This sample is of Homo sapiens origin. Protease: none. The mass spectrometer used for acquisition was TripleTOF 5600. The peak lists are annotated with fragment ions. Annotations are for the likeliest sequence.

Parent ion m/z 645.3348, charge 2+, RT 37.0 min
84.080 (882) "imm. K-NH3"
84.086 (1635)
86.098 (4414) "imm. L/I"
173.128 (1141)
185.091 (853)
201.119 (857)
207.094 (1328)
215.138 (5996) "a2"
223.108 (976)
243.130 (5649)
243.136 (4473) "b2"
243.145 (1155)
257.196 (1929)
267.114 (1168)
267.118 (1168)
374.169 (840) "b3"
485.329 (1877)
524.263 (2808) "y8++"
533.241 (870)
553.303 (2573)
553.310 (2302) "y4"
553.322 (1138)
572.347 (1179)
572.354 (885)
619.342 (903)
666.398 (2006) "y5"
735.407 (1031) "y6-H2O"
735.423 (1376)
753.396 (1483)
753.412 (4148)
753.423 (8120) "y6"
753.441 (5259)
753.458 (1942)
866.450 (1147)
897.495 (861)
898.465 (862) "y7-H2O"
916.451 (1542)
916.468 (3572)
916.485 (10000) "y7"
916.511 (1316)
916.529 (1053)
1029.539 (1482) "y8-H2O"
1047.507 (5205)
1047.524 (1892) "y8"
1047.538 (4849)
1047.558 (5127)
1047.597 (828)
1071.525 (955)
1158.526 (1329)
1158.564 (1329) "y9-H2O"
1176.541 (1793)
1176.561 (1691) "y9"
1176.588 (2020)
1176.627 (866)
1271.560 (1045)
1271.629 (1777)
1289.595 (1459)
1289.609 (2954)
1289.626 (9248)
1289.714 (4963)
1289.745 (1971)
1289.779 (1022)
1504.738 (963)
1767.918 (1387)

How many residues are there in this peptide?
10 residues long.

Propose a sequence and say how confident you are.
LEMYSISRKY - secure

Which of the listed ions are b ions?
b2 and b3.